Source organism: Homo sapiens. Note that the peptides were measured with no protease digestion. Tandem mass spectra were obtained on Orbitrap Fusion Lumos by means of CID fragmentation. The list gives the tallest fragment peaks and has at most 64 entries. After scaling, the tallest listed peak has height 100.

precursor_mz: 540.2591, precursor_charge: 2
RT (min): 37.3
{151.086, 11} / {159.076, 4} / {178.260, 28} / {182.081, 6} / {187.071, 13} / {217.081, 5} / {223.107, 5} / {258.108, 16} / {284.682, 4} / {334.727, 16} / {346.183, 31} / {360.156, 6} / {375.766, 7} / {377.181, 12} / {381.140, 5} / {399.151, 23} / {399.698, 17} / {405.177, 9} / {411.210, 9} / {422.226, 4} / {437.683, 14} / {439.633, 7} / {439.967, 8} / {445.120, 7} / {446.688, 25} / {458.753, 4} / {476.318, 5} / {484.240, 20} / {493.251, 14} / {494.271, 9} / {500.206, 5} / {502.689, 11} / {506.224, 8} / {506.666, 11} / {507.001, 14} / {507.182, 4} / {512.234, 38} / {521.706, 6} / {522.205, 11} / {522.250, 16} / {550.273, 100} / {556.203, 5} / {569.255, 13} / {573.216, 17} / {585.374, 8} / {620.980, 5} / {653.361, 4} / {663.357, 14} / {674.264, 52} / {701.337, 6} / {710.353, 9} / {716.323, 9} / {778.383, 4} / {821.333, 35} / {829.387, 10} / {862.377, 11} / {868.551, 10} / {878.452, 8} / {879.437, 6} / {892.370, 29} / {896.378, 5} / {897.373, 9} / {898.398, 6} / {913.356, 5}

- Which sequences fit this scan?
  EATDIGFGNR
Estimated confidence: confident

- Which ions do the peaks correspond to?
  y(5): 550.273
b(5)-H2O: 512.234
y(3): 346.183
b(4)-H2O: 399.151
y(4): 493.251
y(6): 663.357
b(6)-H2O: 569.255
b(7)-H2O: 716.323
y(8): 879.437
y(7): 778.383